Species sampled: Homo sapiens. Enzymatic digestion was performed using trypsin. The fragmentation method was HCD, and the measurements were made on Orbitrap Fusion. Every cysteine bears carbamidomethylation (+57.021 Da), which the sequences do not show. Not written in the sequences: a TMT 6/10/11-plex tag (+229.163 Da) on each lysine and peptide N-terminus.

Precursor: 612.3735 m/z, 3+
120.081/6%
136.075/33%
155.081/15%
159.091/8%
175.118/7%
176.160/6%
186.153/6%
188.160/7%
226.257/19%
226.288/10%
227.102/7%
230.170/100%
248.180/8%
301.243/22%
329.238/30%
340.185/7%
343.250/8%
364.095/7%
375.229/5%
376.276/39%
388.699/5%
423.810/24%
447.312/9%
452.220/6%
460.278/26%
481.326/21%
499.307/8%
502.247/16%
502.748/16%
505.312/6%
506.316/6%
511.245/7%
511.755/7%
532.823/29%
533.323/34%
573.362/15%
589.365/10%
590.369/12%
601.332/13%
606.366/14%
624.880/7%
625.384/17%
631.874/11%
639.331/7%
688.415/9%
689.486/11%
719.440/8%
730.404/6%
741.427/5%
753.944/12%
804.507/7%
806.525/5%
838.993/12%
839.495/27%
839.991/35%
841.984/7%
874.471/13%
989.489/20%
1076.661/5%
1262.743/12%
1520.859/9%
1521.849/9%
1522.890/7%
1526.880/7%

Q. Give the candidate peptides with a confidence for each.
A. VMIWDDLKK [99%]

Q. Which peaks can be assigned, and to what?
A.
cleaved tag	230.17
y1+	376.28
b1+	329.24
b2+	460.28
y3++	423.81
a1+	301.24
y4++	481.33
b6+	989.49
b3+	573.36
p-H2O+++	606.37
b5+	874.47
y8++	753.94
y6+	1262.74
y6++	631.87
y7++	688.42
imm(W)	159.09
b4-H2O+	741.43
y5+	1076.66

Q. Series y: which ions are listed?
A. y1, y3, y4, y5, y6, y7 and y8.